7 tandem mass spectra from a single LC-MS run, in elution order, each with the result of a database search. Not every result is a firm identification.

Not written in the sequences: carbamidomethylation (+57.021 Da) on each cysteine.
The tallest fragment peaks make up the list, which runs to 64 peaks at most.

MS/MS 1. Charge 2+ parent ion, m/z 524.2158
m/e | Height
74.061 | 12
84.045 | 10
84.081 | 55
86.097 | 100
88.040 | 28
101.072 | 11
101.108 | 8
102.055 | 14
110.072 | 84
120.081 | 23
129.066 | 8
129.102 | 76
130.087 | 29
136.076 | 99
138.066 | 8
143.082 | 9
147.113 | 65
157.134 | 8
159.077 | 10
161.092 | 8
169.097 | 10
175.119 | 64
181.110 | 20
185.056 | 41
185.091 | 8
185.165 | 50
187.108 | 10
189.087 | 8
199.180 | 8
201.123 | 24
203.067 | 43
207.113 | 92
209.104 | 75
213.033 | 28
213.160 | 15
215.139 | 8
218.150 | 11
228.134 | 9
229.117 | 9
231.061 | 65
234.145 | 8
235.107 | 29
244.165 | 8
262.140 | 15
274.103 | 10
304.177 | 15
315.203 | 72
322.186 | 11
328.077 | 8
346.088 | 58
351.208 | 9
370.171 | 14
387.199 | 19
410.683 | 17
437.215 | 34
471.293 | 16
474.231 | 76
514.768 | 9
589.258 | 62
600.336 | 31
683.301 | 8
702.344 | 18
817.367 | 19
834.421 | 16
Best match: DDDLN(deam)SPDR
Confidence: almost certain, 99%
Peak labels:
  86.097 imm L/I
  88.040 a1+
  175.119 y1+
  203.067 a2+
  231.061 b2+
  328.077 b3-H2O+
  346.088 b3+
  370.171 y3-NH3+
  387.199 y3+
  474.231 y4+
  589.258 y5+
  702.344 y6+
  817.367 y7+

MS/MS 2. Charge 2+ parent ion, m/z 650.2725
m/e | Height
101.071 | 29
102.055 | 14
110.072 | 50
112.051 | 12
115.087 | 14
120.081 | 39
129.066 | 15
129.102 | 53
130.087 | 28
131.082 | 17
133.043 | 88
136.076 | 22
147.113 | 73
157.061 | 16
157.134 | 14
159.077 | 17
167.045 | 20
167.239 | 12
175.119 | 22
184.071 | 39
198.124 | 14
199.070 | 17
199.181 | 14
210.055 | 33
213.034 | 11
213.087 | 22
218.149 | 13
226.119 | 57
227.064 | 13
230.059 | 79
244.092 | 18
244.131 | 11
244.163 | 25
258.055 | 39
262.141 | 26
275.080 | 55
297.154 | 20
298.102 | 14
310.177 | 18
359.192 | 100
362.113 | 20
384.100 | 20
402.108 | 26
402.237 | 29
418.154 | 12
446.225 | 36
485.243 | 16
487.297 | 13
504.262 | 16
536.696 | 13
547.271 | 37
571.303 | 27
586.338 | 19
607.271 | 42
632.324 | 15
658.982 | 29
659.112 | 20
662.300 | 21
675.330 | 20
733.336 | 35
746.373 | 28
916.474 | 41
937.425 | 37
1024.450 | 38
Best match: CNSGFADTSPDK selected as M+1
Confidence: almost certain, 99%
Peak labels:
  120.081 imm F
  129.102 y1-H2O+
  130.087 y1-NH3+
  133.043 a1+
  147.113 y1+
  244.131 y2-H2O+
  258.055 b2-NH3+
  262.141 y2+
  275.080 b2+
  359.192 y3+
  362.113 b3+
  402.108 b4-NH3+
  446.225 y4+
  547.271 y5+
  662.300 y6+
  733.336 y7+
  937.425 y9+
  1024.450 y10+

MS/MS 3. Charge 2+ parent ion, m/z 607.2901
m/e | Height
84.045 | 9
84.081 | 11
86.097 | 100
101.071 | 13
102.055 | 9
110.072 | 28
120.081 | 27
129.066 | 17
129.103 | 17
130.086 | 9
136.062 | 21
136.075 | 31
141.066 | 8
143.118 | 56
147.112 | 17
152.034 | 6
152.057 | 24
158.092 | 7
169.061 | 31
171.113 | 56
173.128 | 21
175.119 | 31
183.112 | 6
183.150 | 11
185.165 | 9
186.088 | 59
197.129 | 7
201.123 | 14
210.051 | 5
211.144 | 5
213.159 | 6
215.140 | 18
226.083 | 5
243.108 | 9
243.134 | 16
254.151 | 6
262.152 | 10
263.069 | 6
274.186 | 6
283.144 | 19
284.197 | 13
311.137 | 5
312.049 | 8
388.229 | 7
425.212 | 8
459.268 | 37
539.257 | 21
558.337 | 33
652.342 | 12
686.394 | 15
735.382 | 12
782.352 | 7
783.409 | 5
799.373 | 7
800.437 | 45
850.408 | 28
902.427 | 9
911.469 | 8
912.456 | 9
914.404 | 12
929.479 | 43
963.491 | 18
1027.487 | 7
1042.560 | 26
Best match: GQLDM(ox)INYSR selected as M+1
Confidence: almost certain, 99%
Peak labels:
  84.045 imm Q-NH3
  86.097 imm L/I
  101.071 imm Q
  136.075 imm Y
  158.092 a2+
  169.061 b2-NH3+
  175.119 y1+
  186.088 b2+
  262.152 y2+
  425.212 y3+
  539.257 y4+
  652.342 y5+
  735.382 y6-CH4SO+
  782.352 y6-NH3+
  799.373 y6+
  850.408 y7-CH4SO+
  914.404 y7+
  963.491 y8-CH4SO+
  1027.487 y8+

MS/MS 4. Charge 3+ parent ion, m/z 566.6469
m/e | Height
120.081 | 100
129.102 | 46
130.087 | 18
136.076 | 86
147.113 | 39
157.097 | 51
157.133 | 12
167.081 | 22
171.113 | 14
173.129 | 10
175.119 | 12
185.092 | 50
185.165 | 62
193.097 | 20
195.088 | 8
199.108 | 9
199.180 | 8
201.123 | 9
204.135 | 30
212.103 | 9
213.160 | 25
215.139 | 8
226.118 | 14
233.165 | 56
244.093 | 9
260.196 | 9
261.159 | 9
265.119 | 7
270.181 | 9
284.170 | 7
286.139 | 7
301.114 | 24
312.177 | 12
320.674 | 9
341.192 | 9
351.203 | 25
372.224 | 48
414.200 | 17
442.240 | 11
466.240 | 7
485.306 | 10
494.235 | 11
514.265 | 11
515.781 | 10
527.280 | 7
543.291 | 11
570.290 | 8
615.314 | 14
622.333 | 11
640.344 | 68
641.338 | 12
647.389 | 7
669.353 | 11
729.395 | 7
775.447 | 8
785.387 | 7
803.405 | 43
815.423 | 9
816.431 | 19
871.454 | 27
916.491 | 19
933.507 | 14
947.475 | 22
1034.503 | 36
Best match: IVGVN(deam)GQLIYPTTGHK
Confidence: highly likely, 90%
Close rivals: IVGVNGQ(deam)LIYPTTGHK (less likely, 5%)
Positional isomers that this scan does not fully resolve.
Peak labels for the first candidate:
  129.102 y1-H2O+
  130.087 y1-NH3+
  136.076 imm Y
  147.113 y1+
  185.165 a2+
  213.160 b2+
  270.181 b3+
  284.170 y2+
  301.114 int(N(deam)GQ)
  320.674 y6++
  341.192 y3+
  414.200 int(N(deam)GQL)
  442.240 y4+
  494.235 int(PTTGH)
  543.291 y5+
  622.333 y6-H2O+
  640.344 y6+
  669.353 b7+
  785.387 y7-H2O+
  803.405 y7+
  916.491 y8+

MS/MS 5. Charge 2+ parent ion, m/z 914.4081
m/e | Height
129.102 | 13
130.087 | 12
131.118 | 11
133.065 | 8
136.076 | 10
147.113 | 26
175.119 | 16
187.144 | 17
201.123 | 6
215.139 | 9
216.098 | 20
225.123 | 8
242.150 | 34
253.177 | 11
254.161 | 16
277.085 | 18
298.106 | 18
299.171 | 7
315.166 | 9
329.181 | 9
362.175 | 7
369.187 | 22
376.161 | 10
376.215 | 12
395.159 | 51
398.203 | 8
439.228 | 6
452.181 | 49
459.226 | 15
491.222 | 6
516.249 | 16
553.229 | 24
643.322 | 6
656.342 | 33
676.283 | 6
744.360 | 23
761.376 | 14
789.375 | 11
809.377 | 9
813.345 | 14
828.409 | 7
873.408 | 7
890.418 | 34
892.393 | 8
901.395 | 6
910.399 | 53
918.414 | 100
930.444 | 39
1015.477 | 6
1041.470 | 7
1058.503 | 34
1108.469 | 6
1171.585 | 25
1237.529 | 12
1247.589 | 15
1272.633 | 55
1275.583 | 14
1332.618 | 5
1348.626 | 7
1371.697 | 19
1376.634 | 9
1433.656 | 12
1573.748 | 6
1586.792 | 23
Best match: TIM(ox)EVEEMEEDVTQK selected as M+1
Confidence: more likely than not, 70%
Peak labels:
  129.102 y1-H2O+
  130.087 y1-NH3+
  147.113 y1+
  187.144 a2+
  215.139 b2+
  362.175 b3+
  376.215 y3+
  491.222 b4+
  1108.469 b9+
  1237.529 y10+

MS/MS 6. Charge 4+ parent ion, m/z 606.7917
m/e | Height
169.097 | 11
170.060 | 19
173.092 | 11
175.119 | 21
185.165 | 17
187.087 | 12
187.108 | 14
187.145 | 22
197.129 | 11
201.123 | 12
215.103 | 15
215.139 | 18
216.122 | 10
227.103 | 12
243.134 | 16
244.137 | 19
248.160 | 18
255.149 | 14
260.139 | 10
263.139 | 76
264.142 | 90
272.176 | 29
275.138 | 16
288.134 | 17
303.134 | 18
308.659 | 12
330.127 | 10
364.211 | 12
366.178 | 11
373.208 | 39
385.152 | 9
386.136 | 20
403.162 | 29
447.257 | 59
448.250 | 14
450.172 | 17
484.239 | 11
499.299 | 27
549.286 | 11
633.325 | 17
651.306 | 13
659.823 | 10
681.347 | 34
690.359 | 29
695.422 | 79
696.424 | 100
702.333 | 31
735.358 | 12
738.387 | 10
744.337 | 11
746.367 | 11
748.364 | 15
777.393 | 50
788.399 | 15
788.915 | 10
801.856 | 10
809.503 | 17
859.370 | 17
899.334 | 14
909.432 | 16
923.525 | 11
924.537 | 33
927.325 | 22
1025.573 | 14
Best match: unidentified

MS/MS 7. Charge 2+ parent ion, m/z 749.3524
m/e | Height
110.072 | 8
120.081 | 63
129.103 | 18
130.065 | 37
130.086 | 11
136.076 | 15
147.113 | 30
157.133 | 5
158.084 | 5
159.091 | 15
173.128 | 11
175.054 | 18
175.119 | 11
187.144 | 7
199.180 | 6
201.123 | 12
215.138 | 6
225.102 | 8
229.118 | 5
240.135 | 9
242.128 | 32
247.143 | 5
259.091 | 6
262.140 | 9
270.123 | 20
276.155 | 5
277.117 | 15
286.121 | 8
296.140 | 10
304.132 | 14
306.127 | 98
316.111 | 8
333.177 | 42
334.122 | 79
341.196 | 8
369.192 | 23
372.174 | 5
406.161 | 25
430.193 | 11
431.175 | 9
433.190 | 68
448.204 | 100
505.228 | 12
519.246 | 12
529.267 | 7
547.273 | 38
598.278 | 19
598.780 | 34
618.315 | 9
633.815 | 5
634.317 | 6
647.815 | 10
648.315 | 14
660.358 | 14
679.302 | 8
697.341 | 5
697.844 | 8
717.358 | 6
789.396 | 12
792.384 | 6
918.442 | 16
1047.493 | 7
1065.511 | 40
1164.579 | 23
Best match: M(ox)WVFEEIVN(deam)GEK
Confidence: highly likely, 85%
Close rivals: MW(ox)VFEEIVN(deam)GEK (less likely, 15%)
Positional isomers that this scan does not fully resolve.
Peak labels for the first candidate:
  120.081 imm F
  129.103 y1-H2O+
  130.086 y1-NH3+
  147.113 y1+
  159.091 imm W
  247.143 int(VF)
  259.091 int(EE)
  270.123 b2-CH4SO+
  276.155 y2+
  277.117 int(FE)
  306.127 a2+
  316.111 b2-H2O+
  333.177 y3+
  334.122 b2+
  369.192 b3-CH4SO+
  372.174 int(EEI)
  406.161 int(FEE)
  430.193 y4-H2O+
  431.175 y4-NH3+
  433.190 b3+
  448.204 y4+
  505.228 int(VFEE)
  519.246 int(FEEI)
  529.267 y5-H2O+
  547.273 y5+
  660.358 y6+
  789.396 y7+
  918.442 y8+
  1047.493 y9-H2O+
  1065.511 y9+
  1164.579 y10+

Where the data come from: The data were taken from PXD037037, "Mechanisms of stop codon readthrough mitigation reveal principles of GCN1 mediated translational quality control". Species in the dataset: Caenorhabditis elegans and Homo sapiens. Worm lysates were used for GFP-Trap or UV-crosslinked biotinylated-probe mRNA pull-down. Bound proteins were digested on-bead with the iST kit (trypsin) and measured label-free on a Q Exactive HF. Proteins were subjected to digestion with trypsin. Spectra from Q Exactive HF, fragmentation method HCD.